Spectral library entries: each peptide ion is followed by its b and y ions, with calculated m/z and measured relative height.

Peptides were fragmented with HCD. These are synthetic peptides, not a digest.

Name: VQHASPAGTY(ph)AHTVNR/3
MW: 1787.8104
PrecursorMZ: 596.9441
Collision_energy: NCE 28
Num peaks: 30
175.119 20 y1
228.134 90 b2
289.162 20 y2
313.672 40 y5++
349.191 20 y6++
365.193 140 b3
388.230 50 y3
436.230 80 b4
470.705 30 y7++
489.278 110 y4
521.229 999 y8++
523.262 70 b5
549.740 100 y9++
585.259 230 y10++
626.337 90 y5
633.785 519 y11++
650.777 30 b12++
677.301 380 y12++
691.352 20 b7
697.374 50 y6
712.820 210 y13++
781.349 410 y14++
940.404 50 y7
1041.451 20 y8
1092.451 20 b10
1098.473 60 y9
1163.488 10 b11
1169.510 40 y10
1266.563 50 y11
1353.595 20 y12

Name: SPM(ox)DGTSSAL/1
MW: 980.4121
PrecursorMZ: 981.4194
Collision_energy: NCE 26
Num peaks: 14
185.092 50 b2
290.171 20 y3
332.127 100 b3
377.203 30 y4
447.154 539 b4
504.176 340 b5
535.272 100 y6
605.224 869 b6
650.299 160 y7
692.256 470 b7
779.288 509 b8
797.335 380 y8
850.325 999 b9
894.387 290 y9

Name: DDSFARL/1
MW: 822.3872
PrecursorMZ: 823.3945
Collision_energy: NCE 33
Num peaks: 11
132.102 20 y1
231.061 40 b2
288.203 50 y2
318.093 190 b3
359.240 30 y3
465.162 60 b4
506.309 30 y4
536.199 60 b5
593.341 999 y5
692.300 120 b6
708.367 490 y6

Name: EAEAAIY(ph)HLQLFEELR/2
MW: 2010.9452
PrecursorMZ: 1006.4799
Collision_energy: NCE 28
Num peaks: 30
175.119 210 y1
201.087 130 b2
288.203 340 y2
330.130 130 b3
401.167 110 b4
417.246 180 y3
472.204 380 b5
546.288 230 y4
585.288 130 b6
592.825 70 y9++
693.357 470 y5
714.340 440 y10++
770.882 559 y11++
806.400 999 y12++
828.318 110 b7
841.919 759 y13++
906.440 160 y14++
934.499 609 y7
941.959 130 y15++
965.376 180 b8
1047.583 559 y8
1078.460 190 b9
1184.642 829 y9
1206.519 150 b10
1319.603 120 b11
1427.672 799 y10
1466.672 80 b12
1540.756 300 y11
1595.714 70 b13
1611.793 160 y12

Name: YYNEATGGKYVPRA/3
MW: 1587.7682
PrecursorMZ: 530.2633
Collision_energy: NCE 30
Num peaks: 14
327.134 90 b2
343.209 140 y3
424.243 50 y8++
442.277 60 y4
474.767 90 y9++
510.285 160 y10++
574.807 150 y11++
605.341 130 y5
631.828 999 y12++
713.360 569 y13++
790.457 40 y7
847.478 110 y8
948.526 90 y9
1019.563 70 y10

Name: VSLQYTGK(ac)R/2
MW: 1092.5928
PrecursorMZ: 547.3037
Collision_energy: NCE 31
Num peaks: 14
175.119 50 y1
187.108 130 b2
252.150 20 y4++
300.192 20 b3
345.224 20 y2
397.711 40 y6++
402.246 170 y3
428.250 40 b4
454.253 40 y7++
503.294 410 y4
666.357 999 y5
794.416 569 y6
907.500 220 y7
994.532 250 y8

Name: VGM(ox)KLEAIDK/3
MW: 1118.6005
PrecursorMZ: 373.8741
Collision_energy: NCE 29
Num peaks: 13
147.113 619 y1
157.097 120 b2
262.140 999 y2
304.133 20 b3
375.224 230 y3
408.745 390 y7++
446.261 509 y4
482.263 150 y8++
510.773 619 y9++
575.304 579 y5
688.388 859 y6
745.391 50 b7
816.483 559 y7

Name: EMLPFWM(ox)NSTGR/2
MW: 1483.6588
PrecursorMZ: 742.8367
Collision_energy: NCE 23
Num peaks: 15
175.119 60 y1
232.140 10 y2
261.090 220 b2
333.188 10 y3
374.174 100 b3
420.220 10 y4
534.263 30 y5
556.253 999 y9++
612.795 250 y10++
681.298 60 y6
804.375 20 b6
867.378 80 y7
1014.446 30 y8
1111.499 400 y9
1224.583 20 y10

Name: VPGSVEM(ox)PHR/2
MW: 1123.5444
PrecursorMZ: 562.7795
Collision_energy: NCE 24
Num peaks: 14
175.119 30 y1
197.128 40 b2
341.182 40 b4
409.231 40 y3
440.250 10 b5
464.719 50 y8++
513.245 999 y9++
556.266 10 y4
685.309 60 y5
716.328 10 b7
784.377 30 y6
871.409 30 y7
928.431 140 y8
1025.483 30 y9

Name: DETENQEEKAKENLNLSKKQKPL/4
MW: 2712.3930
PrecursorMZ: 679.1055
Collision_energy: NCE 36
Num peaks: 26
229.155 999 y2
245.077 519 b2
346.124 70 b3
357.250 90 y3
371.253 10 y6++
414.769 30 y7++
471.311 20 y8++
485.308 20 y4
528.332 20 y9++
580.356 20 y15+++
613.403 40 y5
641.896 10 y11++
666.385 20 y17+++
706.417 30 y12++
709.071 10 y18+++
747.085 80 y19+++
770.464 20 y13++
790.099 40 y20+++
805.983 30 y14++
823.782 80 y21+++
828.530 50 y7
870.031 20 y15++
934.552 20 y16++
941.614 10 y8
999.073 20 y17++
1055.657 20 y9

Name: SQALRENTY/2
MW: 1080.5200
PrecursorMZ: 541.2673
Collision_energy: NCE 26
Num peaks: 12
182.081 519 y1
216.098 999 b2
283.129 200 y2
287.135 290 b3
433.722 70 y7++
556.320 70 b5
682.315 240 y5
685.363 80 b6
795.400 230 y6
799.406 140 b7
866.437 639 y7
900.453 90 b8